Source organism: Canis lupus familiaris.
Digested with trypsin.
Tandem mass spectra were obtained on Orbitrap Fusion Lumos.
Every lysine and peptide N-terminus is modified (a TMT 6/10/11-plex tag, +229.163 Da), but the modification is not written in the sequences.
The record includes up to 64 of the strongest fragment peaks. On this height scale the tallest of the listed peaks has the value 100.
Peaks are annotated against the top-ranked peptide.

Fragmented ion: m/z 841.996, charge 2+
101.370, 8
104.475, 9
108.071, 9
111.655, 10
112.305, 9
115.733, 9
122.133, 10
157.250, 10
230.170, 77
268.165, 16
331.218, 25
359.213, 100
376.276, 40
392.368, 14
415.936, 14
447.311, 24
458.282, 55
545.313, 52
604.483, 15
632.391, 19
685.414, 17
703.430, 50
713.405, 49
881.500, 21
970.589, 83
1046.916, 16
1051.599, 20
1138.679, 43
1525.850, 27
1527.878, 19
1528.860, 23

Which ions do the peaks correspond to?
230.170: cleaved tag, 268.165: internal PAV, 331.218: a(1), 359.213: b(1), 376.276: y(1), 447.311: y(2), 458.282: b(2), 545.313: b(3), 632.391: y(4), 703.430: y(5), 713.405: b(5), 881.500: b(7), 970.589: y(8), 1051.599: b(9), 1138.679: y(10)

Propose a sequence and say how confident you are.
1. EVSPAPAVAGQAK | 99%

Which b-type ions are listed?
b1, b2, b3, b5, b7 and b9.